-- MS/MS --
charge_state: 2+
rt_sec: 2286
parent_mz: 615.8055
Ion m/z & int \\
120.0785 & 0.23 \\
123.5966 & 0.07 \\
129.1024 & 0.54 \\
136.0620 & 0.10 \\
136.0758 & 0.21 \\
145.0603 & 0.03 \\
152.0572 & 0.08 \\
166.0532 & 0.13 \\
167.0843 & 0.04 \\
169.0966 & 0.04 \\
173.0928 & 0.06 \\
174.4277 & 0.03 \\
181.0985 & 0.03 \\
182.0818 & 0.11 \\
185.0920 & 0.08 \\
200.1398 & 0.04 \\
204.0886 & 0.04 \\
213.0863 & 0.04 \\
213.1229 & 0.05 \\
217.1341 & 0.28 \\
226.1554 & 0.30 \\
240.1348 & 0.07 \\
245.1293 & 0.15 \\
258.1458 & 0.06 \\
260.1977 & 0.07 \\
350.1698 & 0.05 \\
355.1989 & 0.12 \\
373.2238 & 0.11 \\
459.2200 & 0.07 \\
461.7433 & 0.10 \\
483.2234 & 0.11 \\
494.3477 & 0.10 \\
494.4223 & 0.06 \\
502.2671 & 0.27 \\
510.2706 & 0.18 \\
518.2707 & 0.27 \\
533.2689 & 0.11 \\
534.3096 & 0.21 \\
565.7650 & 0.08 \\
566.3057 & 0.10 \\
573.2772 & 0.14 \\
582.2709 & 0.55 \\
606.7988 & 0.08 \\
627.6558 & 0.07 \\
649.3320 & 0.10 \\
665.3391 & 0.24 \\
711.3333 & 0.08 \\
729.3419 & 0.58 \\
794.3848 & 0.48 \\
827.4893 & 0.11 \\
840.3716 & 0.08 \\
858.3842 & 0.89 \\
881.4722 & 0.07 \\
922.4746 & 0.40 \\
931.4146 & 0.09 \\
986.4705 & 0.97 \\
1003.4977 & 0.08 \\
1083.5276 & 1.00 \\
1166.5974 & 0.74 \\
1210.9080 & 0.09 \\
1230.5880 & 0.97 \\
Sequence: FPKEFPYRM(ox)
Est. probability: 0.99
Also possible: n/a
Elemental formula: C59H83N13O14S
Calculated mass: 1229.5903 Da
Explained intensity: 60%
Backbone bonds with an ion: 6 of 8
Protein's organism: Homo sapiens
Fragment ions: 166.05: y1+, 582.27: y4+, 729.34: y5+, 858.38: y6+, 986.47: y7+, 1083.53: y8+, 245.13: b2+, 373.22: b3+, 502.27: b4+, 649.33: b5+, 518.27: y4-CH4SO+, 665.34: y5-CH4SO+, 794.38: y6-CH4SO+, 840.37: y6-H2O+, 922.47: y7-CH4SO+, 217.13: a2+, 606.80: prec-H2O++, 226.16: PK internal, 240.13: KE-H2O internal, 258.15: KE internal, 355.20: PKE internal, 120.08: imm(F), 136.08: imm(Y)

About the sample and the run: Species of origin: Homo sapiens. Data were acquired on peptides that had not been treated with a protease. The spectra were recorded on Q Exactive.